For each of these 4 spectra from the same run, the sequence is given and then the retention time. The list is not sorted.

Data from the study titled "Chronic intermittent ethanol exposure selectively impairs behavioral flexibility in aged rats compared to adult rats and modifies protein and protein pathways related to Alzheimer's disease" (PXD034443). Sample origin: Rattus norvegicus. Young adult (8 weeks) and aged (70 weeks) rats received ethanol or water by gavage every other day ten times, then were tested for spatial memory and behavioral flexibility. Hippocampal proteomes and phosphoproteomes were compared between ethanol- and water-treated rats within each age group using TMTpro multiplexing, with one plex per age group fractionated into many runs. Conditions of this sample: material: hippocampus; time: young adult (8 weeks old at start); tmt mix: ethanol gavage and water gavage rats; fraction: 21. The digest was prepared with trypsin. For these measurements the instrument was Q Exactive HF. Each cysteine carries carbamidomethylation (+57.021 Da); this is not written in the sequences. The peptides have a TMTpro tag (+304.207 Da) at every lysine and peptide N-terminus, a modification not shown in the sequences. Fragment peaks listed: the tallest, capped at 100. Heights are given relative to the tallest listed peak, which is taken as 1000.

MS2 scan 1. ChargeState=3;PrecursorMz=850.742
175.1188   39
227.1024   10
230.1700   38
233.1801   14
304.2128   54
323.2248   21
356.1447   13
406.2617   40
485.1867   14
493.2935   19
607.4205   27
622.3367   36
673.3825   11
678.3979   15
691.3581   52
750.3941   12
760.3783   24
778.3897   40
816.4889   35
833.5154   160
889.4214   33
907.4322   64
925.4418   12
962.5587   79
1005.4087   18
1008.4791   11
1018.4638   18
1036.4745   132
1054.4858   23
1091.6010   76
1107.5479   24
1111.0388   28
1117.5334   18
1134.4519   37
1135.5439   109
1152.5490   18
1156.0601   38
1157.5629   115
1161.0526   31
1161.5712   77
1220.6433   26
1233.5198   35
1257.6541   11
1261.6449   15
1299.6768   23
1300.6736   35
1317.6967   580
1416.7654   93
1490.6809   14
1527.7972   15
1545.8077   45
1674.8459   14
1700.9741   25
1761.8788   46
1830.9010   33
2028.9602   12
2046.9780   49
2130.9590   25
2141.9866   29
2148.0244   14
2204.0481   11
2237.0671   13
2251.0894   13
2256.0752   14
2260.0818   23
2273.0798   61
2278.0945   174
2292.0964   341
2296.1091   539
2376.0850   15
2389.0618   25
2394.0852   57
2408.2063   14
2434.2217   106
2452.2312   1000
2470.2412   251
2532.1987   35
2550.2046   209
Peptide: TSES[+79.9663]SEEVPEEEPEKR
Assignment confidence: probable, 95%
Explained peaks: y1 = 175.1188, y2 = 607.4205, y2++ = 304.2128, y4 = 833.5154, y5 = 962.5587, y6 = 1091.6010, y7 = 1220.6433, y8 = 1317.6967, y9 = 1416.7654, y10 = 1545.8077, y11 = 1674.8459, y12 = 1761.8788, b1 = 406.2617, b2 = 493.2935, b3 = 622.3367, b6 = 1005.4087, b7 = 1134.4519, b8 = 1233.5198, b15 = 2376.0850, y4-NH3 = 816.4889, y8-H2O = 1299.6768, y8-NH3 = 1300.6736, y10-H2O = 1527.7972, y13-H3PO4 = 1830.9010, y15-H3PO4 = 2046.9780, b4-H3PO4 = 691.3581, b5-H3PO4 = 778.3897, b6-H3PO4 = 907.4322, b7-H3PO4 = 1036.4745, b8-H3PO4 = 1135.5439, b11-H3PO4 = 1490.6809, parent = 2550.2046, PEE internal = 356.1447, PEEE internal = 485.1867
Eluted at 39.6 min

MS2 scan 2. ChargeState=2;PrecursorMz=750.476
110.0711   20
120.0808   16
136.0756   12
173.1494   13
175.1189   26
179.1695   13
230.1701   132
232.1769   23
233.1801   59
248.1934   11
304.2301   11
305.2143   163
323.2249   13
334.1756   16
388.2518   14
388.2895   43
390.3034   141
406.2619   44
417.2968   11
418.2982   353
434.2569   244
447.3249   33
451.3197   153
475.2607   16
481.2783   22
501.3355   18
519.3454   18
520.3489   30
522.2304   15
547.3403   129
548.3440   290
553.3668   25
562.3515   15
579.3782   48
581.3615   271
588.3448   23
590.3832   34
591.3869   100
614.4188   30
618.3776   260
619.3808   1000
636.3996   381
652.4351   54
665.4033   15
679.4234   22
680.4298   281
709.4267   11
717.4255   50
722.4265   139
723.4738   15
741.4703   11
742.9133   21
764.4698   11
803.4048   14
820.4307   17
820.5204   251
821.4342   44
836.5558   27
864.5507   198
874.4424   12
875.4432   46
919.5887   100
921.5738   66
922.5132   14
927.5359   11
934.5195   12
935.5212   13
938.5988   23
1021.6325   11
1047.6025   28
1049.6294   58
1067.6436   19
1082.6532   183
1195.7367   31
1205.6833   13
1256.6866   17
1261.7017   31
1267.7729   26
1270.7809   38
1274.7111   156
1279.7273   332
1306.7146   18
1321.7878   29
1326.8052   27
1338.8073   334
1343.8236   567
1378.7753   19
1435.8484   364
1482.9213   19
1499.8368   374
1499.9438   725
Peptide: IYVAIGQK
Assignment confidence: secure, 98%
Explained peaks: y1 = 451.3197, y2 = 579.3782, y3 = 636.3996, y5 = 820.5204, y6 = 919.5887, y7 = 1082.6532, b1 = 418.2982, b2 = 581.3615, b3 = 680.4298, b5 = 864.5507, b6 = 921.5738, b7 = 1049.6294, y2-NH3 = 562.3515, a1 = 390.3034, a2 = 553.3668, a3 = 652.4351, a5 = 836.5558, a7 = 1021.6325, parent-H2O++ = 741.4703, parent = 1499.9438, YVA internal = 334.1756, imm(Y) = 136.0756, intact tag = 305.2143
Eluted at 68.4 min

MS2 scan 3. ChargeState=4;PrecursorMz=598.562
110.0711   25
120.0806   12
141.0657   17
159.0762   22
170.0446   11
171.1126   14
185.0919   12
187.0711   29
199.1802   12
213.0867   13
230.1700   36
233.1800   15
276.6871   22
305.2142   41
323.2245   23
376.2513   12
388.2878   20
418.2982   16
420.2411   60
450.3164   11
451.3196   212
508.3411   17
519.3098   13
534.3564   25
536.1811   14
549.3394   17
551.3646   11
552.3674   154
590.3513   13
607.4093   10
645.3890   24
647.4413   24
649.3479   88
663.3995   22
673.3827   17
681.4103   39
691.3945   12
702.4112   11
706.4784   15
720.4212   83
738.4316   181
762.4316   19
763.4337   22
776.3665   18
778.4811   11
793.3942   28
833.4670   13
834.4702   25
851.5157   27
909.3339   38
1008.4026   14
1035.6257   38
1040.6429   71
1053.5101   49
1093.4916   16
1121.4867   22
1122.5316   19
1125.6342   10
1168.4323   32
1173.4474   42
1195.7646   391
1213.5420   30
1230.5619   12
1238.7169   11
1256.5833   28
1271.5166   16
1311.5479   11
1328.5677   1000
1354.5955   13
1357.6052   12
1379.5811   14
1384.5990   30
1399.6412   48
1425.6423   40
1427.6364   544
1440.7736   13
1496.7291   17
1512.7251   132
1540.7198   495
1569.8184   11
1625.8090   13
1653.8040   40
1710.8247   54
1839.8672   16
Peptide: N[+0.9840]GCRPYCDVLIGETK
Assignment confidence: secure, 99%
Explained peaks: y1 = 451.3196, y2 = 552.3674, y2++ = 276.6871, y3 = 681.4103, y4 = 738.4316, y5 = 851.5157, b1 = 420.2411, b4 = 793.3942, b6 = 1053.5101, b7 = 1213.5420, b8 = 1328.5677, b9 = 1427.6364, b10 = 1540.7198, b11 = 1653.8040, b12 = 1710.8247, b13 = 1839.8672, y2-H2O = 534.3564, y3-H2O = 663.3995, y4-H2O = 720.4212, b4-NH3 = 776.3665, b8-NH3 = 1311.5479, a9 = 1399.6412, a10 = 1512.7251, a11 = 1625.8090, GE-CO internal = 159.0762, IG internal = 171.1126, GE internal = 187.0711, PYCD internal = 536.1811, intact tag = 305.2142
Eluted at 59.4 min

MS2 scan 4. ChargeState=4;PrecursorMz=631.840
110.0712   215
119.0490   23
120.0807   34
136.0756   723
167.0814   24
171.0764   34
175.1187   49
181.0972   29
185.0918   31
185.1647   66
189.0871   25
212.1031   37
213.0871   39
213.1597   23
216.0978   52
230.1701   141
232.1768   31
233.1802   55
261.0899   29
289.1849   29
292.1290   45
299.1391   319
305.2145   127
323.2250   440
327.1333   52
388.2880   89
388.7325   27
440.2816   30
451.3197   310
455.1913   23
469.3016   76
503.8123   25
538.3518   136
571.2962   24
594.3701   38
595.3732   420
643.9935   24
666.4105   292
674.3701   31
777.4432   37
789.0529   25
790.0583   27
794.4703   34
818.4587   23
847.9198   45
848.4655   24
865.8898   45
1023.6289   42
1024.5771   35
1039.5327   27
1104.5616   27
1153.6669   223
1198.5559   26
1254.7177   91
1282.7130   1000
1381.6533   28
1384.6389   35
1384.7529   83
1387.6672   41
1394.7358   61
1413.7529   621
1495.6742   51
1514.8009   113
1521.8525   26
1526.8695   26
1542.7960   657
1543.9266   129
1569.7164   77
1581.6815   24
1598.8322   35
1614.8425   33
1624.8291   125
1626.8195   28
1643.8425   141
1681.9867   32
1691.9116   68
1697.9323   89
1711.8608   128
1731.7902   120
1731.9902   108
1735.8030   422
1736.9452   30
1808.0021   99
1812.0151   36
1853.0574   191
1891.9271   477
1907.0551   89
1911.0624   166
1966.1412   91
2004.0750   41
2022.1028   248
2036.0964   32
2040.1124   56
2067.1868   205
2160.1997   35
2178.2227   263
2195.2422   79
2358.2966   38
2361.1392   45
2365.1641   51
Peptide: KAESEEMETSQAGSK
Assignment confidence: secure, 99%
Explained peaks: y1 = 451.3197, y2 = 538.3518, y3 = 595.3732, y4 = 666.4105, y5 = 794.4703, b3++ = 469.3016, b5 = 1153.6669, b6 = 1282.7130, b7 = 1413.7529, b8 = 1542.7960, b9 = 1643.8425, y3-H2O++ = 289.1849, y5-NH3 = 777.4432, y5-H2O++ = 388.7325, b4-H2O++ = 503.8123, b9-NH3 = 1626.8195, a6 = 1254.7177, a8 = 1514.8009, AGS internal = 216.0978, intact tag = 305.2145
Eluted at 34.6 min